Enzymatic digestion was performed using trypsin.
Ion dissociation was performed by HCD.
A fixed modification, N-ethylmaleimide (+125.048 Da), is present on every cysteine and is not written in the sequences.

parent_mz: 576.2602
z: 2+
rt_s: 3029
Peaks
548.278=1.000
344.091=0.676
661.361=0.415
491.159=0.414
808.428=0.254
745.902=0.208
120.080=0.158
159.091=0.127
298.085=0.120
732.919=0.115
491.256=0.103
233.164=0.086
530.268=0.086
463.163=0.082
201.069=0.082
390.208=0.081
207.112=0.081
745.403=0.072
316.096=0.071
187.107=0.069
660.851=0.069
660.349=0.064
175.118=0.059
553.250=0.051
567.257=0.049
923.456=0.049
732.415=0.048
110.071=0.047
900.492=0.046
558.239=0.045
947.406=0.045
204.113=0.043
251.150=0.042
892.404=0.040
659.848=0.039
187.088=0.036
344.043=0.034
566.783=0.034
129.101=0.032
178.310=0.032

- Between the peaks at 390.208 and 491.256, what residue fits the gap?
  The distance between the peaks is 101.048, which fits the residue mass of threonine (T), 101.048.

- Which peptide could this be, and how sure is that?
  CDFIGTGASR, 99%

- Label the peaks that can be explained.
  120.08 immonium F; 175.12 y1; 201.07 a1; 316.10 a2; 344.09 b2; 390.21 y4; 463.16 a3; 491.16 b3; 491.26 y5; 530.27 y6-H2O; 548.28 y6; 567.26 p-H2O 2+; 661.36 y7; 808.43 y8; 923.46 y9